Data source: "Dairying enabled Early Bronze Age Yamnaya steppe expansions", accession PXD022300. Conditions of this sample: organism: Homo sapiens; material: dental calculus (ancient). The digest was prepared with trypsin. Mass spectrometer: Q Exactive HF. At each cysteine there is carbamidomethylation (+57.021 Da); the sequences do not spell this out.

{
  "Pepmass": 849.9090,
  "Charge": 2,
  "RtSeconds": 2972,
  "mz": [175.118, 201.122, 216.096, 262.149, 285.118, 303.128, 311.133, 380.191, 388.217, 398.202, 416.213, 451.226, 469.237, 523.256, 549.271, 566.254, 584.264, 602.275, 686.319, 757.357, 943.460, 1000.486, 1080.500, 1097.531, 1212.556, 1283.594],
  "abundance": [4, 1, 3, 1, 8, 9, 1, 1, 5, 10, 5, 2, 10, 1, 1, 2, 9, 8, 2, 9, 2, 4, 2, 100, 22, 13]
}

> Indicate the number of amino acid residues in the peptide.
Length: 17 residues.

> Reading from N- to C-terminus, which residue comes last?
Residue: arginine (R).

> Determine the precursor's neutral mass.
Using (m/z − 1.00728) × 2, the mass is 1697.803 Da.

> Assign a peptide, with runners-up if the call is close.
* TGGSLADPGSVAYNFSR (0.99)

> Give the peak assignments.
y1 = 175.118 | internal SL = 201.122 | b3 = 216.096 | y2 = 262.149 | b4-18 = 285.118 | b4 = 303.128 | a5 = 388.217 | b5-18 = 398.202 | b5 = 416.213 | b6-18 = 469.237 | y4 = 523.256 | y10^2 = 549.271 | b7-18 = 584.264 | b7 = 602.275 | y5 = 686.319 | y6 = 757.357 | y8 = 943.460 | y9 = 1000.486 | y10-17 = 1080.500 | y10 = 1097.531 | y11 = 1212.556 | y12 = 1283.594

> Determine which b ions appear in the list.
b3, b4, b5 and b7.

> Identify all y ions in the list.
y1, y2, y4, y5, y6, y8, y9, y10, y11 and y12.